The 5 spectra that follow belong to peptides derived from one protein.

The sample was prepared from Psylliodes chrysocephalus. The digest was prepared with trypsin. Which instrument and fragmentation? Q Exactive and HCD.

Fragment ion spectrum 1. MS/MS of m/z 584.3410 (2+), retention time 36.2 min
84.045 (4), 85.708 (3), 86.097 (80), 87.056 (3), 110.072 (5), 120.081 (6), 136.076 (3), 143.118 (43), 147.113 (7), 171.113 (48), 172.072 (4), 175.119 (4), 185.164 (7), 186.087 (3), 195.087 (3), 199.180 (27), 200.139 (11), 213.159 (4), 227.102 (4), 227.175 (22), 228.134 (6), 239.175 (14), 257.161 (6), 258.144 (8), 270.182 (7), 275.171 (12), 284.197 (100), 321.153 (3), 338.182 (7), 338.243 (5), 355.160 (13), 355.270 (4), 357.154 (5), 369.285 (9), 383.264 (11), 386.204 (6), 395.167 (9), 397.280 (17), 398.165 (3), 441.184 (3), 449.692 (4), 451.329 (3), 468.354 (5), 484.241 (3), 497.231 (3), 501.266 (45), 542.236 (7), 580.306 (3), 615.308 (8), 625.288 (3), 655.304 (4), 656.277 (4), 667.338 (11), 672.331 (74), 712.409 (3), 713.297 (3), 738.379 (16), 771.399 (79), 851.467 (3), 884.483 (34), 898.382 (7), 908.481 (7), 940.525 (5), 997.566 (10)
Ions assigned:
147.113  y1 +K
275.171  y2 +Q
501.266  y4 +PE
615.308  y5 +N
672.331  y6 +G
771.399  y7 +V
386.204  y7^2+
884.483  y8 +L
997.566  y9 +L
171.113  b2 +GI
284.197  b3 +L
397.280  b4 +L
257.161  y2-H2O
258.144  y2-NH3
484.241  y4-NH3
655.304  y6-NH3
143.118  a2
369.285  a4
172.072  int(GN)
185.164  int(LV-CO)
199.180  int(IL-CO)
213.159  int(LV)
227.102  int(PE)
227.175  int(IL)
270.182  int(LVG)
355.160  int(PEQ)
383.264  int(LLVG)
398.165  int(GNPE)
84.045  immonium E-H2O
86.097  immonium L/I
87.056  immonium N
Best match: GILLVGNPEQK
Confidence in the match: 99%
Could also be: nothing close
Probably co-isolated: HGEAFNGQGLASLEYR, charge 3, m/z 583.62; its peaks: y1 175.119, b2 195.087, y2 338.182, b4 395.167, b5 542.236, y4 580.306, b6 656.277, y5 667.338, b7 713.297, y6 738.379, y7 851.467, b9 898.382, y8 908.481

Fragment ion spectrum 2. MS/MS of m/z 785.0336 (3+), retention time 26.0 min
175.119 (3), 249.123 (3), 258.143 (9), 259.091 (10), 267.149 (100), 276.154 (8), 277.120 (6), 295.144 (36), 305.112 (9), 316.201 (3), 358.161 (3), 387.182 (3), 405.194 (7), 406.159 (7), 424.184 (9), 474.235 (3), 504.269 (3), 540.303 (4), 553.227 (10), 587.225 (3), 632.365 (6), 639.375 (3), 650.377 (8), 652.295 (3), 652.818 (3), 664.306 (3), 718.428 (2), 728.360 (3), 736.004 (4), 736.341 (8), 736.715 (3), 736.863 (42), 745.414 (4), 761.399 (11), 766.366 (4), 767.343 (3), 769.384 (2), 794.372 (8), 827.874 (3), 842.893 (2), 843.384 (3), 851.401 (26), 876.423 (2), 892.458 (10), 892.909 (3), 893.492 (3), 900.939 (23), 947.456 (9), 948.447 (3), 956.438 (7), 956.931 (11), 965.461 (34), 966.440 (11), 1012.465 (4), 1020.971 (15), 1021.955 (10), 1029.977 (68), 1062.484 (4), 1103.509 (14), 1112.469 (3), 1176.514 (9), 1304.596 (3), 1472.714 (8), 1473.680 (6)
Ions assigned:
276.154  y2 +EK
405.194  y3 +E
504.269  y4 +V
632.365  y5 +K
761.399  y6 +E
876.423  y7 +D
947.456  y8 +A
474.235  y8^2+
1062.484  y9 +D
652.818  y11^2+ +KN
1472.714  y13 +PA
736.863  y13^2+
794.372  y14^2+ +D
851.401  y15^2+ +N
900.939  y16^2+ +V
965.461  y17^2+ +E
1029.977  y18^2+ +E
1103.509  y19^2+ +F
736.004  y19^3+
295.144  b2 +FF
424.184  b3 +E
553.227  b4 +E
652.295  b5 +V
258.143  y2-H2O
387.182  y3-H2O
728.360  y13-NH3^2+
842.893  y15-NH3^2+
956.438  y17-H2O^2+
956.931  y17-NH3^2+
1020.971  y18-H2O^2+
966.440  b17-NH3^2+
267.149  a2
249.123  int(FE-CO)
259.091  int(EE)
277.120  int(FE)
358.161  int(EEV)
406.159  int(FEE)
736.341  y19^3+ isotope
Best match: FFEEVNDPAKNDADEKVEEK
Confidence in the match: 99%
Could also be: nothing close

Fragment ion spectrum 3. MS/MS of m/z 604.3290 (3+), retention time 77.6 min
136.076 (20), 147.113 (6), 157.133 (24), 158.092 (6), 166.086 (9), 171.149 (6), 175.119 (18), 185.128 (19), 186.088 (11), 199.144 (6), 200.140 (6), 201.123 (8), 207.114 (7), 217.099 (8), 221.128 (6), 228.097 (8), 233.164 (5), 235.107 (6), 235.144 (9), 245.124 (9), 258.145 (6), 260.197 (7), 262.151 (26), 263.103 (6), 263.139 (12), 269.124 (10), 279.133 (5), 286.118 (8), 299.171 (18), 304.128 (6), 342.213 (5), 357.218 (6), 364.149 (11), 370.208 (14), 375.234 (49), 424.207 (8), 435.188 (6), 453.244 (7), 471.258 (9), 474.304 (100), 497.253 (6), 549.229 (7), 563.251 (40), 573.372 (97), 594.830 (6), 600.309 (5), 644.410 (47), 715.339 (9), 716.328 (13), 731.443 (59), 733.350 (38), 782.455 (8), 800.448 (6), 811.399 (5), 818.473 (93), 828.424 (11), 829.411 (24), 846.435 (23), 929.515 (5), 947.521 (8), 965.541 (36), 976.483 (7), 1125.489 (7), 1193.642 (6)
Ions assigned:
175.119  y1 +R
262.151  y2 +S
375.234  y3 +L
474.304  y4 +V
573.372  y5 +V
644.410  y6 +A
731.443  y7 +S
818.473  y8 +S
965.541  y9 +F
1193.642  y11 +DI
185.128  b2 +LA
299.171  b3 +N
370.208  b4 +A
471.258  b5 +T
733.350  b7 +FD
846.435  b8 +I
158.092  y1-NH3
245.124  y2-NH3
453.244  b5-H2O
600.309  b6-H2O
715.339  b7-H2O
716.328  b7-NH3
828.424  b8-H2O
829.411  b8-NH3
976.483  b9-NH3
157.133  a2
342.213  a4
171.149  int(VV-CO)
186.088  int(AN)
199.144  int(VV)
201.123  int(LS)
207.114  int(FS-CO)
217.099  int(FS-H2O)
235.107  int(FS)
258.145  int(SAV)
263.103  int(FD)
364.149  int(TFD)
435.188  int(ATFD)
Best match: LANATFDIFSSAVVLSR
Confidence in the match: 99%
Could also be: nothing close

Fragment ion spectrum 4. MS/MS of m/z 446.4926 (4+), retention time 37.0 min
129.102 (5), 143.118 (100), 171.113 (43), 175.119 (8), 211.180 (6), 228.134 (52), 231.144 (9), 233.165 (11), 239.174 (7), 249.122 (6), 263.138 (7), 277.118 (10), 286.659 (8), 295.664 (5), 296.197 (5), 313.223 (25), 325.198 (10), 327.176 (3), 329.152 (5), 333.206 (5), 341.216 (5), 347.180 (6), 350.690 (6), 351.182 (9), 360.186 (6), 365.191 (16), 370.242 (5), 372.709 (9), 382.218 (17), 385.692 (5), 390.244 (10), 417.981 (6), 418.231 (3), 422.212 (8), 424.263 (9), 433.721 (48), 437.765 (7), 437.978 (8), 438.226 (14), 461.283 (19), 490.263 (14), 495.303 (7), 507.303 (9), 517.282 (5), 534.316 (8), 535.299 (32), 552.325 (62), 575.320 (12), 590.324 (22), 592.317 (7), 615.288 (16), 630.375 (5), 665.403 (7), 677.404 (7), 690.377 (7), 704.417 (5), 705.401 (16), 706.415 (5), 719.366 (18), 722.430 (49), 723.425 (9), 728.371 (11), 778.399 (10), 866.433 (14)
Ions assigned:
175.119  y1 +R
390.244  y3 +SK
461.283  y4 +A
231.144  y4^2+
590.324  y5 +E
295.664  y5^2+
719.366  y6 +E
360.186  y6^2+
866.433  y7 +F
433.721  y7^2+
490.263  y8^2+ +I
327.176  y8^3+
575.320  y10^2+ +GL
417.981  y15^4+
286.659  y5-H2O^2+
351.182  y6-H2O^2+
418.231  y15^4+ isotope
Best match: NPTAHLGLIFEEASKR
Confidence in the match: 99%
Could also be: nothing close

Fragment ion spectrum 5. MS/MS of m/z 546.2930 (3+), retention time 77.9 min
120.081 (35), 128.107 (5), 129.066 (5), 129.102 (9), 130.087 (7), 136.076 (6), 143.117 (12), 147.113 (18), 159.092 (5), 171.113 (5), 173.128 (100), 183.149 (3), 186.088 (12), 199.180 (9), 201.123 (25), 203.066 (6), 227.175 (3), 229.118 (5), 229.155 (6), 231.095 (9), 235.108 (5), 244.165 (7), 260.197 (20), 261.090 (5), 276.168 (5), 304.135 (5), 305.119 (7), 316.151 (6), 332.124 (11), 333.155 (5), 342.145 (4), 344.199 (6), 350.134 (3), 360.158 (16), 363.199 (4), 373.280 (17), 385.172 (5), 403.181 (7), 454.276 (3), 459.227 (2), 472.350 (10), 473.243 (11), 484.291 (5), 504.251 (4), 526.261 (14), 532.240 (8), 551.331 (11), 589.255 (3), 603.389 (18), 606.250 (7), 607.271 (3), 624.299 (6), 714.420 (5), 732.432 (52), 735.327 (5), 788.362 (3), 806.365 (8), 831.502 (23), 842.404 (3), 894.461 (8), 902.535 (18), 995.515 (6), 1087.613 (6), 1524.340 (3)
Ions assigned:
147.113  y1 +K
260.197  y2 +I
373.280  y3 +L
472.350  y4 +V
603.389  y5 +M
732.432  y6 +E
831.502  y7 +V
902.535  y8 +A
1087.613  y10 +GQ
201.123  b2 +SI
316.151  b3 +D
403.181  b4 +S
607.271  b6 +FG
735.327  b7 +Q
806.365  b8 +A
129.102  y1-H2O
130.087  y1-NH3
714.420  y6-H2O
385.172  b4-H2O
532.240  b5-H2O
589.255  b6-H2O
788.362  b8-H2O
173.128  a2
143.117  int(AV-CO)
171.113  int(AV)
186.088  int(GQ)
199.180  int(LI-CO)
203.066  int(DS)
227.175  int(LI)
229.118  int(ID)
235.108  int(SF)
261.090  int(EM)
332.124  int(DSF-H2O)
333.155  int(FGQ)
342.145  int(VEM-H2O)
344.199  int(MVL)
350.134  int(DSF)
360.158  int(VEM)
459.227  int(VEMV)
473.243  int(EMVL)
120.081  immonium F
Best match: SIDSFGQAVEMVLIK
Confidence in the match: 99%
Could also be: nothing close

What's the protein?
Very long-chain specific acyl-CoA dehydrogenase, mitochondrial (PSYICH_LOCUS4411, A0A9P0CMP5).

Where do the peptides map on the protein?
FFEEVNDPAKNDADEKVEEK (89-108), GILLVGNPEQK (165-175), NPTAHLGLIFEEASKR (469-484), SIDSFGQAVEMVLIK (515-529), LANATFDIFSSAVVLSR (544-560).

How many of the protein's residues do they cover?
13% (79 of 630 residues).